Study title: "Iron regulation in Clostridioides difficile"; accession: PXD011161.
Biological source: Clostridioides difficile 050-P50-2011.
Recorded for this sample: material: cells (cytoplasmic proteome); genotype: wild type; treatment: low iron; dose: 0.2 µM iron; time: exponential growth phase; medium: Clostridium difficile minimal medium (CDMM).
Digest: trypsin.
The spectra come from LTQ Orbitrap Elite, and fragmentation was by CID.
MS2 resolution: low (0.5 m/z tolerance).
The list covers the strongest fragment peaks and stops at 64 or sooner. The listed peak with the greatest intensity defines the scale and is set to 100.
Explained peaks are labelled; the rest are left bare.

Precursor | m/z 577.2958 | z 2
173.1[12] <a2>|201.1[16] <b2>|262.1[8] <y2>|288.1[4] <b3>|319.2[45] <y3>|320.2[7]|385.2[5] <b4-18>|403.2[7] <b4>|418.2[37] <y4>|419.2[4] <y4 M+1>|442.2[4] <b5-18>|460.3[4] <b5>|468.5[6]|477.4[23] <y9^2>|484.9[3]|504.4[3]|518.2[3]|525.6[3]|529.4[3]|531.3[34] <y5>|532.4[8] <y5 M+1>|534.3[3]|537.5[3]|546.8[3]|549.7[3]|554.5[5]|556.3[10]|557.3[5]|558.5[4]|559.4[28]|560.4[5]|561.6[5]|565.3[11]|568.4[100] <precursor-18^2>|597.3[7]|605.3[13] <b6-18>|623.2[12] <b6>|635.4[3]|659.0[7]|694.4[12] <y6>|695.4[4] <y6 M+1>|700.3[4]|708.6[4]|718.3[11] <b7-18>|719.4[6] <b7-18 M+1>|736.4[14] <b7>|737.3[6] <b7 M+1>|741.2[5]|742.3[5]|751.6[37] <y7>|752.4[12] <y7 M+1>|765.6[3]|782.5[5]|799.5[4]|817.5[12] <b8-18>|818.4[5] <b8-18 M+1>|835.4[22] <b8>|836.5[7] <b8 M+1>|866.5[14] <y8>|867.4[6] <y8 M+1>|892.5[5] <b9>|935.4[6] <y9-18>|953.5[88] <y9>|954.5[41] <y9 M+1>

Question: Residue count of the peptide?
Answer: It has 11 residues.

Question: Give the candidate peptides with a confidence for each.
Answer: SLSDGYLVGSR (prob. 99%)

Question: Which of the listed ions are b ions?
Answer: b2, b3, b4, b5, b6, b7, b8 and b9.

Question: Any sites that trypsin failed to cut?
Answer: None.

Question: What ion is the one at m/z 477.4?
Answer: The ion y9^2 accounts for m/z 477.4: the last 9 residues (SDGYLVGSR), charge 2+.